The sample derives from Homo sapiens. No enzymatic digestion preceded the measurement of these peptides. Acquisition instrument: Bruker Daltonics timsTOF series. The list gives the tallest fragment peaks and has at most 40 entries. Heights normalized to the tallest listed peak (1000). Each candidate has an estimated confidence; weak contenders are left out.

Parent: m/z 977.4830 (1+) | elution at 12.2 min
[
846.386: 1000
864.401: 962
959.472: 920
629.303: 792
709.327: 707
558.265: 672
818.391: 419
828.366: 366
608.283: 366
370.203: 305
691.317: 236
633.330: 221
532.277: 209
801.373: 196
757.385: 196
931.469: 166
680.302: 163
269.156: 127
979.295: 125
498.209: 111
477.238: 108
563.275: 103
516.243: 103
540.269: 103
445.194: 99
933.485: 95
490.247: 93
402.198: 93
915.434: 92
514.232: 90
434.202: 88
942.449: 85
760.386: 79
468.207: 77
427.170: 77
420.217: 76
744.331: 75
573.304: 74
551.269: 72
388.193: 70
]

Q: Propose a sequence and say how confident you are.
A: GYKAGMTHI
Conf.: high
Next best: nothing close

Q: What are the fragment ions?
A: y2 269.156 | y3 370.203 | y5 558.265 | y6 629.303 | y7 757.385 | b4 420.217 | b5 477.238 | b6 608.283 | b7 709.327 | b8 846.386 | y5-H2O 540.269 | b4-H2O 402.198 | b7-H2O 691.317 | b8-H2O 828.366 | a8 818.391 | prec-H2O 959.472 | internal-KAGM 388.193 | internal-GMTH 427.170